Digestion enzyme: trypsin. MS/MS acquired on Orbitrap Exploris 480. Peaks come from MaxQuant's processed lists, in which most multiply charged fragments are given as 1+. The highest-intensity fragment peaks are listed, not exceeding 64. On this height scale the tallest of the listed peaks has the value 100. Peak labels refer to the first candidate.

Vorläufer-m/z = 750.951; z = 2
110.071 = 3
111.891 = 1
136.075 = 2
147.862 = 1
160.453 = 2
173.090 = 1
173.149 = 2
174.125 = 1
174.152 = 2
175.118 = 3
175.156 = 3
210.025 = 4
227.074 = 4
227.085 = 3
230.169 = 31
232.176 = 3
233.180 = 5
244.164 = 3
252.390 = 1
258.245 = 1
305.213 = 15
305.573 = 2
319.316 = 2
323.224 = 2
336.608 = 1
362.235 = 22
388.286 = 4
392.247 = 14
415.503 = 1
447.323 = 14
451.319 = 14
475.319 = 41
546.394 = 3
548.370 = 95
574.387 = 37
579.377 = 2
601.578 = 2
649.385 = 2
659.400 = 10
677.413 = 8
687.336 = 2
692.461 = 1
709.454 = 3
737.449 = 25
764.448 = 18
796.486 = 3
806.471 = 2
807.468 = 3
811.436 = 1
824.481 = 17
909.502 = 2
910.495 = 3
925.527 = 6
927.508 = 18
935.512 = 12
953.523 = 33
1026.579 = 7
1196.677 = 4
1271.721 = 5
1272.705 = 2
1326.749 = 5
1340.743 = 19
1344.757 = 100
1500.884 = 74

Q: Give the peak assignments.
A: y1+ +K[TMTpro] (451.319), y2+ +P (548.370), y3+ +E (677.413), y4+ +S (764.448), y5+ +Y (927.508), y6+ +V (1026.579), b1+ +[TMTpro]-G (362.235), b2+ +I (475.319), b3+ +V (574.387), b4+ +Y (737.449), b5+ +S (824.481), b6+ +E (953.523), y3-H2O+ (659.400), y5-H2O+ (909.502), b5-H2O+ (806.471), b6-H2O+ (935.512), a2+ (447.323), a3+ (546.394), a4+ (709.454), a5+ (796.486), a6+ (925.527), precursor+ (1500.884), imm. Y (136.075), tag ion (305.213)

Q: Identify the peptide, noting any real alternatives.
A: [TMTpro]-GIVYSEPK[TMTpro]
Estimated confidence: 99%